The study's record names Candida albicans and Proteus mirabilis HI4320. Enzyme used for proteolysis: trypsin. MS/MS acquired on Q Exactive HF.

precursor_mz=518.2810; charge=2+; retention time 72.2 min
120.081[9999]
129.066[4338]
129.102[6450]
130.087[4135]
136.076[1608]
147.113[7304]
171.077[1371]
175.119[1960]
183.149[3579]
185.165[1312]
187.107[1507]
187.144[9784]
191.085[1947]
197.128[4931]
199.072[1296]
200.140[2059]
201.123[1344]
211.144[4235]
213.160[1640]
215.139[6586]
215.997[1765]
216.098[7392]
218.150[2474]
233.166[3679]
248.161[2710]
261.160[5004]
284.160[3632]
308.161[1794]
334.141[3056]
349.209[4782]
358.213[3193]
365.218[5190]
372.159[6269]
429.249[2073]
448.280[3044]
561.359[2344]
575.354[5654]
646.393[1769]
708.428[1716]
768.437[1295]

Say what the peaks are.
147.113 [y1+], 218.150 [y2+], 365.218 [y3+], 575.354 [y5+], 646.393 [y6+], 129.102 [y1-H2O+], 130.087 [y1-NH3+], 200.140 [y2-H2O+], 201.123 [y2-NH3+], 372.159 [b3-H2O+], 215.139 [a2+], 358.213 [PLF internal], 429.249 [APLF internal], 120.081 [Imm-F]

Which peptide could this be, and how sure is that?
EIM[+15.9949]APLFAK - very high, 99%
Likely co-fragmented peptide: TNLFIVTTK (2+), giving 216.098 [b2+], 248.161 [y2+], 349.209 [y3+], 448.280 [y4+], 561.359 [y5+], 708.428 [y6+]